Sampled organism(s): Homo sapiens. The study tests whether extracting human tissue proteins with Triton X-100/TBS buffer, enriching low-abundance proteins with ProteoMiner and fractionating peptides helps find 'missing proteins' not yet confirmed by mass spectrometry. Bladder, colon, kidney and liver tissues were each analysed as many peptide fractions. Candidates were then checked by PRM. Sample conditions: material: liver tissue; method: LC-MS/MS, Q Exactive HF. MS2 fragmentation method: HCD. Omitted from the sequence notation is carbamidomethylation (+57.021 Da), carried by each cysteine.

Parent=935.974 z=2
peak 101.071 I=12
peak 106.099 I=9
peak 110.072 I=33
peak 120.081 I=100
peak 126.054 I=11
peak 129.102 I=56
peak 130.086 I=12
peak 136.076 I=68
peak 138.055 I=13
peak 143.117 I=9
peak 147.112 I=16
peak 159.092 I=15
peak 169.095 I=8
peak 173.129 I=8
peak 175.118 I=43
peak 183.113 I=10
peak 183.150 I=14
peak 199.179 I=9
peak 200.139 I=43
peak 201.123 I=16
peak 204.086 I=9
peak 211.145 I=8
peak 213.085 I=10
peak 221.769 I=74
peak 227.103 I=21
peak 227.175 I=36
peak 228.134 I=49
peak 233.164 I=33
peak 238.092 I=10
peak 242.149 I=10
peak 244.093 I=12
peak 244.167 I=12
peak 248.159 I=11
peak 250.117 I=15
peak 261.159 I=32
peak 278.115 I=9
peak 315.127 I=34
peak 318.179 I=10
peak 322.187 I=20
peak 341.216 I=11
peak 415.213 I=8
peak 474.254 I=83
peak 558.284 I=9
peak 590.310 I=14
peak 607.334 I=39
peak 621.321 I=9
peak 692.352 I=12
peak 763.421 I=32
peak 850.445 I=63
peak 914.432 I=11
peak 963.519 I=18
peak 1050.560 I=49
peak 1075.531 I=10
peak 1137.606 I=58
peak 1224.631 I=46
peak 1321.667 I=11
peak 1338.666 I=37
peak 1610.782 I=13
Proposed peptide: LFGTNNSSSISGVWVFR (prob. 99%)
PTMs: none; Formula: C85H127N23O25; Monoisotopic mass: 1869.9373 Da; Cleavages seen: 11 of 16; Protein's organism: Homo sapiens; Observed mass: 1869.933 Da; Residues whose order the peaks leave open: L1-F2, T4-N5, S9-I10, G12-V13, W14-V15
Labelled peaks:
F immonium	120.081
W immonium	159.092
int(SI-CO)	173.129
y1	175.118
int(SI-H2O)	183.113
int(SI)	201.123
a2	233.164
b2	261.159
b3	318.179
y2	322.187
y4-NH3	590.310
y4	607.334
y6	763.421
y7	850.445
y9	1050.560
y10	1137.606
y11	1224.631
y12	1338.666
y15	1610.782